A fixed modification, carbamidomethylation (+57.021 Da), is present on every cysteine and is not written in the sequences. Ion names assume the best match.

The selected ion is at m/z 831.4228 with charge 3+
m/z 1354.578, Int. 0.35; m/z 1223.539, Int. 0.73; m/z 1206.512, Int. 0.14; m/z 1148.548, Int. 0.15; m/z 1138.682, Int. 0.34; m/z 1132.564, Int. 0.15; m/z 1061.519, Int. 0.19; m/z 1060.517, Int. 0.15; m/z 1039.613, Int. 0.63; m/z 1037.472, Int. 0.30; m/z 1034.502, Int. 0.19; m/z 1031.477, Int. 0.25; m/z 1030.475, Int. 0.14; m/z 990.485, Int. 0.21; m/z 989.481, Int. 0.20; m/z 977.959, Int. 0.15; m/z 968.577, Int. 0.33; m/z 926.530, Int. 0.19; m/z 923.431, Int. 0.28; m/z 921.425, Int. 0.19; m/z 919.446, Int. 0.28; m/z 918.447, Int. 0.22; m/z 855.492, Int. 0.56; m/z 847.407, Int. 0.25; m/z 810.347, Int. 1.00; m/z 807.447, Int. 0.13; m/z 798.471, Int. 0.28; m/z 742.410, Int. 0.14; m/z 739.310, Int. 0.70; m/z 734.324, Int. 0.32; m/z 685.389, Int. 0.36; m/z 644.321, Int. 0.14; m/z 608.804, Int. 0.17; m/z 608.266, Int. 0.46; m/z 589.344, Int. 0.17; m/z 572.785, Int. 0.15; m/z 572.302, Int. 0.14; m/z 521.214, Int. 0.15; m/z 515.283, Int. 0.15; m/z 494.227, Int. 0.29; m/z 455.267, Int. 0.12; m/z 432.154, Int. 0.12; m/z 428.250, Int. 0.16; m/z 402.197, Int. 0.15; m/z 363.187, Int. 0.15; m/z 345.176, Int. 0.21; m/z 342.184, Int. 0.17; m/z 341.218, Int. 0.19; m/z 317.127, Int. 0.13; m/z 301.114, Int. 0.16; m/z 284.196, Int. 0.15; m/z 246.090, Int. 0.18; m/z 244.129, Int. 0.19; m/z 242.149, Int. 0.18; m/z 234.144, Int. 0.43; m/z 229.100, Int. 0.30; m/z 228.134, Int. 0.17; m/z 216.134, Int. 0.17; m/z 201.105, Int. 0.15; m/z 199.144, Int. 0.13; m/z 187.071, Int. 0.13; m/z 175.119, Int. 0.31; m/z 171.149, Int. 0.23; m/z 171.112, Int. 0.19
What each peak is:
y(7): 810.347
y(11): 1223.539
y(6): 739.310
b(11): 1039.613
b(9): 855.492
y(5): 608.266
y(2): 234.144
b(7): 685.389
y(12): 1354.578
b(12): 1138.682
b(10): 968.577
y(9): 1037.472
y(4): 494.227
b(8): 798.471
y(8): 923.431
y(3)-18: 345.176
internal IG: 171.112
internal GLIG: 341.218
internal GLA: 242.149
internal MN: 246.090
b(2): 216.134
internal NL: 228.134
b(9)(2+): 428.250
internal GEN: 301.114
y(3): 363.187
b(5): 515.283
internal IGL: 284.196
b(4): 402.197
y(11)-17: 1206.512
b(6): 572.302
internal AMN: 317.127
internal AD: 187.071
internal MGEN: 432.154
Peptide: SKADIGLIGLAVMGENLAMNMESK, 99%
Formula: C105H182N28O35S3
Calculated mass: 2491.2485 Da
Precursor mass error: -0.8 ppm
Matched intensity: 63%
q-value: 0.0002
From protein: 6-phosphogluconate dehydrogenase, decarboxylating (gnd, L7VV64)
Residues: 2-25
Precursor neutral mass: 2491.247 Da

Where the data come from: Sample conditions: organism: SEM1b microbial consortium (Ruminiclostridium thermocellum, Coprothermobacter proteolyticus, Methanothermobacter thermautotrophicus and others); material: cells from culture; medium: spruce cellulose medium; time: 13 h. The sample was digested using trypsin. The peptide ions were fragmented by HCD; the mass spectrometer was Q Exactive.